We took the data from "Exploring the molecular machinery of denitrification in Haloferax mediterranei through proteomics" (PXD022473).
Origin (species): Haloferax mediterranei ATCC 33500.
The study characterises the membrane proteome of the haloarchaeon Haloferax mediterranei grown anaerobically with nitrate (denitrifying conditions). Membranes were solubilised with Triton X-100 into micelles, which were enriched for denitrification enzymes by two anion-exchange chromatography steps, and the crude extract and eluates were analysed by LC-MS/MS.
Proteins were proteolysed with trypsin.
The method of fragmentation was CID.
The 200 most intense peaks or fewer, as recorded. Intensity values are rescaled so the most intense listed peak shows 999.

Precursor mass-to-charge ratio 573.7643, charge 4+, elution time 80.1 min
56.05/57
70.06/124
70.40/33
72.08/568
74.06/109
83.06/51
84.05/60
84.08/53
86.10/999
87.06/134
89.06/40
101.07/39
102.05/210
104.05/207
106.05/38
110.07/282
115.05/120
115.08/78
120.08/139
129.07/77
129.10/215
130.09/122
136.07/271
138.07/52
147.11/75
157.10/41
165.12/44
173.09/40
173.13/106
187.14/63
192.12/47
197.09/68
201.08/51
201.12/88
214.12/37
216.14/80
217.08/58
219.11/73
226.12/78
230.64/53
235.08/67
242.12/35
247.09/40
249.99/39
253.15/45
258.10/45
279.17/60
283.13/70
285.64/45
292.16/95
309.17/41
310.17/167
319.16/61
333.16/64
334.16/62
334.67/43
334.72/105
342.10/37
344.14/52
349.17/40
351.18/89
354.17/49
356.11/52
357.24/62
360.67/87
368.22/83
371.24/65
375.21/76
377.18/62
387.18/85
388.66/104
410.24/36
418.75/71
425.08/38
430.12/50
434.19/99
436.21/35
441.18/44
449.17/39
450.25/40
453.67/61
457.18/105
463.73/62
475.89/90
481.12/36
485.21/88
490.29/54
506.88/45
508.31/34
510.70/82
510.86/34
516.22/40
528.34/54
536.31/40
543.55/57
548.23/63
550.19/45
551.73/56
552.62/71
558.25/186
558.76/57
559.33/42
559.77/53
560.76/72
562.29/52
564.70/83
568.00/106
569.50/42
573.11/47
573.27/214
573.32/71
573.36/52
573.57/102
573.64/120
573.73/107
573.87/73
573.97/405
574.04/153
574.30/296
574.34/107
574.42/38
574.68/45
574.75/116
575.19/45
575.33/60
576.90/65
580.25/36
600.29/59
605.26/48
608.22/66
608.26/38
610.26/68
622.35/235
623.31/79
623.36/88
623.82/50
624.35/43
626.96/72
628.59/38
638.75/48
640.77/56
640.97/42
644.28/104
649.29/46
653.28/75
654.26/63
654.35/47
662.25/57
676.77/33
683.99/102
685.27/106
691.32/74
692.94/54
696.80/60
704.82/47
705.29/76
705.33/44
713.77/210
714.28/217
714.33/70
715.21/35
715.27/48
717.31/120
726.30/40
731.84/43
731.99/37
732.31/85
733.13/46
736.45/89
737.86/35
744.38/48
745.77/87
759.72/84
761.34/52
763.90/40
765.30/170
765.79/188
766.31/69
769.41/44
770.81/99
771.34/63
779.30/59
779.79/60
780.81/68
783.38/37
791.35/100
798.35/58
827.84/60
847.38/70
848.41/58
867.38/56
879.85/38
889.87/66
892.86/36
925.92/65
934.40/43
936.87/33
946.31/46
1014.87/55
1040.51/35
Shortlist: no reliable match
Neutral mass: 2291.028 Da